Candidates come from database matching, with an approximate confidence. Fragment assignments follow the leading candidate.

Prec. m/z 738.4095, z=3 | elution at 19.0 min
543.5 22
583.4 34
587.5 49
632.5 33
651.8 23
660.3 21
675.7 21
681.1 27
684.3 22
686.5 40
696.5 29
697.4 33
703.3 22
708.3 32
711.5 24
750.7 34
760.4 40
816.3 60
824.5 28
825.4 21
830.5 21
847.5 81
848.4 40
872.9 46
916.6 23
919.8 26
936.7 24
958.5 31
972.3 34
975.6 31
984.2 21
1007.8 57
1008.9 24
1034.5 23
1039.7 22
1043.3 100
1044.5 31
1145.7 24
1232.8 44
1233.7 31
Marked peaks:
y(5)	632.5
y(6)	703.3
y(7)	760.4
y(8)	847.5
y(9)	975.6
y(12)^2+	651.8
y(15)^2+	816.3
y(16)^2+	872.9
y(17)^2+	936.7
y(18)^2+	972.3
y(19)^2+	1007.8
y(20)^2+	1043.3
b(6)	583.4
b(7)	696.5
b(8)	824.5
b(10)	1039.7
b(18)^2+	919.8
y(8)-17	830.5
y(10)-18^2+	543.5
y(8) 13C	848.4
Peptide: KAAAQLLQSQAQQSGAQQTKK
Confidence: 0.99
Modifications: none; Monoisotopic mass: 2212.1924 Da; Matched intensity: 57%; Bonds covered: 16 of 20; Organism: Homo sapiens; Observed mass: 2212.207 Da

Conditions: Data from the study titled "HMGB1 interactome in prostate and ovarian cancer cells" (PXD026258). The material is from Homo sapiens. Experimental condition: material: cancer cells. Enzyme used for proteolysis: trypsin. How were the spectra acquired? On LTQ Orbitrap Velos, using CID. Expect fragment mass errors of up to 0.5 m/z.